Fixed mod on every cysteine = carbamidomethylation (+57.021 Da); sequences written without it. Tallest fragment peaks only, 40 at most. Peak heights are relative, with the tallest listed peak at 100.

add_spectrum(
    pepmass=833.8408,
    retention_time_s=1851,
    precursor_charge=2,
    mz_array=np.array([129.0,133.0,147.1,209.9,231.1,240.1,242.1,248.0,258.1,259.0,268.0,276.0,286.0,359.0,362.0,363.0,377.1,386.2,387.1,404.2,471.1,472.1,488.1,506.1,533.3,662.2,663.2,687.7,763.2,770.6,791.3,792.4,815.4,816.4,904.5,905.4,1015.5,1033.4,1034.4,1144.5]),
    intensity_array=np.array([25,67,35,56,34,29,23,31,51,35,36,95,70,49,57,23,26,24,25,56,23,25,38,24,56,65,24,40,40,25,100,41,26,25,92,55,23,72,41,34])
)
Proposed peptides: {"DCTEQEIEEEQEK": "99%"}
Mods: only the fixed ones
Error: -0.3 ppm
Matched intensity: 63%
Cleavages seen: 9 of 12
Stretches of unproven order: D1-T3, Q11-E12
What each peak is: 791.3 y6; 276.0 b2 or y2; 904.5 y7; 1033.4 y8; 662.2 y5; 533.3 y4; 404.2 y3; 905.4 y7 M+1; 258.1 b2-H2O or y2-H2O; 359.0 b3-H2O; 1034.4 y8 M+1; 792.4 y6 M+1; 763.2 b6; 488.1 b4-H2O; 147.1 y1; 248.0 a2; 377.1 b3; 129.0 y1-H2O; 387.1 y3-NH3 or y6-H2O++; 506.1 b4; 663.2 y5 M+1; 386.2 y3-H2O; 1015.5 y8-H2O

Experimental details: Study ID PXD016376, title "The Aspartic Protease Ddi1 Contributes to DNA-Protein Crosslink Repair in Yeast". Organism of origin: Saccharomyces cerevisiae. Recorded for this sample: material: chromatin fraction. enzyme=trypsin. Fragment spectra were generated by HCD and measured on Orbitrap Fusion. Fragment m/z values are accurate only to about 0.5.